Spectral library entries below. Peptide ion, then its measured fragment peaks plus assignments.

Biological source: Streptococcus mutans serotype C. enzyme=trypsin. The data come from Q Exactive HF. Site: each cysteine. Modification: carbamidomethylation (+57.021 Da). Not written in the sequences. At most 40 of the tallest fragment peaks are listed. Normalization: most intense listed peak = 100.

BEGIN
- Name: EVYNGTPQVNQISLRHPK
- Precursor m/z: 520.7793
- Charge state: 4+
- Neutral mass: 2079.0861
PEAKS
(147.113;8) <y1>; (183.113;100); (198.124;9) <int. PQ-CO>; (201.123;24) <a2>; (211.108;18) <b2-H2O>; (216.833;19);
(216.860;20); (226.118;55) <int. PQ>; (226.156;22) <y2-H2O>; (244.165;65) <y2>; (278.114;27) <int. YN>; (299.060;27);
(301.059;21); (303.682;25); (325.188;17) <int. PQV>; (335.135;15) <int. YNG>; (372.167;9); (373.151;9);
(390.173;12); (391.163;8); (472.944;17) <y12+++>; (545.234;14) <b5-H2O>; (546.816;37) <y9++>; (596.352;36) <y10++>;
(650.405;13) <y5>; (651.383;8); (651.871;20) <y11-NH3++>; (660.379;24) <y11++>; (691.392;9); (691.888;20);
(700.899;9); (708.907;82) <y12++>; (737.440;51) <y6>; (850.511;21); (948.533;14); (978.582;9) <y8>;
(1092.611;26); (1093.629;17); (1173.651;17); (1191.694;18) <y10>
END
Confidence: very strong

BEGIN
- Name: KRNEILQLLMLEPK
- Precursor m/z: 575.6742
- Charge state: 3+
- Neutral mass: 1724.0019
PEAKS
(120.081;12); (129.102;32) <y1-H2O>; (130.086;13) <y1-NH3>; (136.076;15); (147.112;24) <y1>; (183.113;10);
(199.180;12); (201.123;15); (217.137;13) <int. LM-CO>; (226.155;16) <y2-H2O>; (230.076;14); (242.150;11) <int. LQ>;
(244.165;100) <y2>; (245.132;13) <int. LM>; (303.661;16); (307.192;36); (343.161;15); (355.193;21) <y3-H2O>;
(358.214;11) <int. LLM>; (363.734;34); (433.249;10) <b7-NH3++>; (475.791;13); (486.289;17) <y4>; (498.293;11);
(526.803;14); (528.288;24) <b4>; (613.377;12) <a5>; (617.331;38) <y5>; (641.372;39) <b5>; (726.461;13) <a6>;
(730.416;39) <y6>; (752.407;11); (754.456;32) <b6>; (843.500;27) <y7>; (882.517;24) <b7>; (954.534;12) <y8-NH3>;
(971.571;13); (988.591;15); (995.600;12) <b8>; (1052.593;15)
END
Confidence: very strong

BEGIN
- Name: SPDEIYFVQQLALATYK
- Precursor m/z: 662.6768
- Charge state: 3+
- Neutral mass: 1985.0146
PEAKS
(147.113;19) <y1>; (159.092;17); (185.129;16) <int. LA>; (185.164;16); (213.087;15) <int. PD>; (217.161;25);
(217.186;63); (242.150;29) <int. QL>; (303.663;69); (310.177;25) <y2>; (342.128;30) <int. PDE>; (372.224;26);
(411.224;22) <y3>; (429.161;55) <b4>; (455.213;30) <int. PDEI>; (482.260;51) <y4>; (542.245;31) <b5>; (595.344;61) <y5>;
(666.377;100) <y6>; (705.305;58) <b6>; (779.465;54) <y7>; (806.423;20); (852.374;62) <b7>; (890.501;26) <y8-NH3>;
(907.520;31) <y8>; (951.438;25) <b8>
END
Confidence: very strong